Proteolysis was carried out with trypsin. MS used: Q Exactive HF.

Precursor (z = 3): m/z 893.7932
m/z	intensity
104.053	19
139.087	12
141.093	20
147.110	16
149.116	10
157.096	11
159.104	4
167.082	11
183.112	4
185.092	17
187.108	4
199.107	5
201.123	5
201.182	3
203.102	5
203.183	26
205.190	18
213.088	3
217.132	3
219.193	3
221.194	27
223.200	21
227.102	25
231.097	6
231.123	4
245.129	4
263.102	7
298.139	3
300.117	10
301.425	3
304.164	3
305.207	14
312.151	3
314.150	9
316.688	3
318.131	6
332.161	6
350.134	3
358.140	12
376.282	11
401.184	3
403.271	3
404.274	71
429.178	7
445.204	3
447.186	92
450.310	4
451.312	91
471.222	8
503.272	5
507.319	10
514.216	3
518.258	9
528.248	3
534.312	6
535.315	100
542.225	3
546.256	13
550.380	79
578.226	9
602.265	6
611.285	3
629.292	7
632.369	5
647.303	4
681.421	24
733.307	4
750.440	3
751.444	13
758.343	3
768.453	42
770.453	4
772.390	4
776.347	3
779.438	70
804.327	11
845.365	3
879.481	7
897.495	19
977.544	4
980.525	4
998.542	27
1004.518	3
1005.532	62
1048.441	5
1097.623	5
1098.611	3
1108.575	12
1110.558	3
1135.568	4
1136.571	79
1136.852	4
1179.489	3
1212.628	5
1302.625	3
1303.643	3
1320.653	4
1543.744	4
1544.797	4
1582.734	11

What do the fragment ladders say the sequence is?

Taking the precursor at m/z 893.7932 with its charge of 3+, we get a neutral mass of 2678.358 Da.

y series (read from the C-terminus; start 19.018, water plus a proton):
y1 451.312: +432.294 = K(+304.21)
y2 550.380: +99.068 = V
y3 681.421: +131.041 = M
y4 768.453: +87.032 = S
y5 897.495: +129.042 = E
y6 998.542: +101.047 = T
y7 1097.623: +99.081 = V
Step from the final y ion to the whole peptide (MH+): 1581.74 = a gap, left open

b ions: N-terminus first, starting mass one proton (1.007):
b1 404.274: +403.267 = V with the terminal +304.21
b2 535.315: +131.041 = M
b3 632.369: +97.054 = P
b4 779.438: +147.069 = F
b6 1005.532: +226.094 = possibly E + P
b7 1136.571: +131.039 = M
b9 1320.653: +184.082 = possibly P + S
b11 1582.734: +262.081 = possibly D + F, or D + M(+15.99), or M + M

From these steps alone: [iTRAQ8plex]-VMPF[gap 226.094]M[gap 184.082][gap 262.081]VTESMVK[iTRAQ8plex].

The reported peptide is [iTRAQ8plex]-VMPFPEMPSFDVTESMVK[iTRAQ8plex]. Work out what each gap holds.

The gap of 226.094 is PE, calculated 226.095.
The gap of 184.082 is PS, calculated 184.085.
The gap of 262.081 is FD, calculated 262.095.
The whole peptide comes to 2678.362 Da, against 2678.358 measured.

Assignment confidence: firm, 99%
Labelled peaks: [(104.053, "imm(M)"), (157.096, "internal PS-CO"), (167.082, "internal PS-H2O"), (183.112, "internal VT-H2O"), (185.092, "internal PS"), (199.107, "internal PE-CO"), (201.123, "internal VT"), (203.102, "internal TE-CO"), (217.132, "internal PF-CO"), (227.102, "internal PE"), (231.097, "internal TE"), (245.129, "internal PF"), (263.102, "internal FD"), (332.161, "internal PSF"), (350.134, "internal SFD"), (358.140, "internal PEM"), (376.282, "a1"), (404.274, "b1"), (447.186, "internal PSFD"), (451.312, "y1"), (471.222, "internal PFPE"), (507.319, "a2"), (535.315, "b2"), (542.225, "internal PEMPS"), (550.380, "y2"), (632.369, "b3"), (681.421, "y3"), (750.440, "y4-H2O"), (751.444, "a4"), (768.453, "y4"), (772.390, "y11 2+"), (779.438, "b4"), (879.481, "y5-H2O"), (897.495, "y5"), (980.525, "y6-H2O"), (998.542, "y6"), (1005.532, "b6"), (1097.623, "y7"), (1108.575, "a7"), (1136.571, "b7"), (1212.628, "y8"), (1302.625, "b9-H2O"), (1320.653, "b9"), (1582.734, "b11")]